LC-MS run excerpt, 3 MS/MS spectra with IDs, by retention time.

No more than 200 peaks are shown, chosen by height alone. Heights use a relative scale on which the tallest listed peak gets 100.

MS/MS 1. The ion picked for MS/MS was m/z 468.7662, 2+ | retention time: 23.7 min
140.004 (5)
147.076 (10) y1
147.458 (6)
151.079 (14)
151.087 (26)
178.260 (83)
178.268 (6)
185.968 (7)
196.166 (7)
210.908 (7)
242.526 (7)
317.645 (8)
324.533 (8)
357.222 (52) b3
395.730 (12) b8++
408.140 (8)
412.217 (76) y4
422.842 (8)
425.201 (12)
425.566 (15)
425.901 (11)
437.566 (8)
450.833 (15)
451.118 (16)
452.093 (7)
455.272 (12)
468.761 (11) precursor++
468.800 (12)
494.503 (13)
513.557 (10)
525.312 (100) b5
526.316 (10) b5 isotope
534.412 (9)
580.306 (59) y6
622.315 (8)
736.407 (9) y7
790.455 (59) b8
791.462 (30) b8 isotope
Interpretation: VTRPAPPAQ 95%
Theoretical neutral mass: 935.5189 Da
Share of listed intensity explained: 55%
Bond coverage: 4 of 8
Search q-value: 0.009
Protein match: Epsin-2 (EPN2, O95208)
Species: Homo sapiens
Neutral mass: 935.518 Da

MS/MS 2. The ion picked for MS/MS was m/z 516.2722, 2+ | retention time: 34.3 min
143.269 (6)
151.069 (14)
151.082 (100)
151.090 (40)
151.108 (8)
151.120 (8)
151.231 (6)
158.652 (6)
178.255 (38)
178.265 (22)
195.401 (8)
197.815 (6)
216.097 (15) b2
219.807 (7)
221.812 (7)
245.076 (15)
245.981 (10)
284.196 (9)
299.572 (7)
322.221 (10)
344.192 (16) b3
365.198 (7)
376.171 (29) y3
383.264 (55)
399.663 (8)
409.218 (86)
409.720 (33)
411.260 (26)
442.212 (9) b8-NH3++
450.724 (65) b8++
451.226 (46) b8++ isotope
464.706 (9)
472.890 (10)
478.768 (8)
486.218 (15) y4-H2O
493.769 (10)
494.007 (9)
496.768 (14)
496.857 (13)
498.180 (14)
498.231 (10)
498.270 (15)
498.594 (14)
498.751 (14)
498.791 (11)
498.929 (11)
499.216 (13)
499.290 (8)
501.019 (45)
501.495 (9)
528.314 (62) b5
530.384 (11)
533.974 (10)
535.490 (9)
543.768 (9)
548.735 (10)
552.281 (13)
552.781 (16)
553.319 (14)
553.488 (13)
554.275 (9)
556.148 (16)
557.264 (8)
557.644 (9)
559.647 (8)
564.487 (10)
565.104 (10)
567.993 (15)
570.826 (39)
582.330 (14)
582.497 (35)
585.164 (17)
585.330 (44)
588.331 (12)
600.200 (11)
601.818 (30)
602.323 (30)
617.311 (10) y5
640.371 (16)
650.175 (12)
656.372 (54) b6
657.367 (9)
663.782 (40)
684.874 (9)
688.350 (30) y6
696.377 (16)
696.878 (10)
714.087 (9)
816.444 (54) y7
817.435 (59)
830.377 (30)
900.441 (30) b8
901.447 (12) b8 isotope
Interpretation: SQKAIQDEI 99%
Theoretical neutral mass: 1030.5295 Da
Share of listed intensity explained: 24%
Bond coverage: 6 of 8
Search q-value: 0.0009
Protein match: Mitotic spindle assembly checkpoint protein MAD2A (MAD2L1, Q13257)
Species: Homo sapiens
Neutral mass: 1030.530 Da

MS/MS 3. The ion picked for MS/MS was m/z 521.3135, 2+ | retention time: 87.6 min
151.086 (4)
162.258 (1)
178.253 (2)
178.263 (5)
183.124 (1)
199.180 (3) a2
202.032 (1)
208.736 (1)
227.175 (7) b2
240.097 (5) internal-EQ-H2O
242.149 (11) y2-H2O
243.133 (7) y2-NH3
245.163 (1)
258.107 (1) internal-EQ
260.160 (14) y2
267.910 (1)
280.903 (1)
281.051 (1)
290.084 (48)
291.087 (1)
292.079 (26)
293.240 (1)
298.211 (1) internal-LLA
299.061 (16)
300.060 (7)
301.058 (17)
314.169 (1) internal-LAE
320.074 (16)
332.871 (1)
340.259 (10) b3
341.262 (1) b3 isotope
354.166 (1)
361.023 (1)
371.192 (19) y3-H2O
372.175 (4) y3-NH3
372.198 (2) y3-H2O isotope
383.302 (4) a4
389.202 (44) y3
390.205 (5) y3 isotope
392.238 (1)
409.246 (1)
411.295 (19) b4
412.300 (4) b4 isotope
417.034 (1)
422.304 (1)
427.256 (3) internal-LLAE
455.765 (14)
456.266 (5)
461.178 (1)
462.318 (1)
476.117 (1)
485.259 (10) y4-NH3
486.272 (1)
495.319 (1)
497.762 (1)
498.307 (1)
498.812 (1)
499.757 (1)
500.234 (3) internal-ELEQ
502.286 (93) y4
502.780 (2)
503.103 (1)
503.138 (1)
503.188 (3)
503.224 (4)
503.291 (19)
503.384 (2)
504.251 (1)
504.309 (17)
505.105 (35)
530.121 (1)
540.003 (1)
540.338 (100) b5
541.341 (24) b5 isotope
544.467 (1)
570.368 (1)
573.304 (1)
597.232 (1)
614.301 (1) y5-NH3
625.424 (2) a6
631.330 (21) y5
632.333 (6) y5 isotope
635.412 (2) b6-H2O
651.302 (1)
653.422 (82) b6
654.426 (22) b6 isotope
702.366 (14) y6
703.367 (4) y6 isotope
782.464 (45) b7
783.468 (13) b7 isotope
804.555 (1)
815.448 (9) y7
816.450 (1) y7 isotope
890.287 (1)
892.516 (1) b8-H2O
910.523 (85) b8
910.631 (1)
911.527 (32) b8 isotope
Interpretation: ILLAELEQL 99%
Theoretical neutral mass: 1040.6118 Da
Share of listed intensity explained: 72%
Bond coverage: 7 of 8
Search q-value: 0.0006
Protein match: Vimentin (VIM, P08670)
Species: Homo sapiens
Neutral mass: 1040.612 Da

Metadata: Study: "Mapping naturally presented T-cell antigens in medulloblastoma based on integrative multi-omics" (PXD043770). Taxon: Homo sapiens. Was there a digestion step? No, the peptides were measured without protease treatment. MS instrument: Orbitrap Fusion Lumos | fragmentation: CID.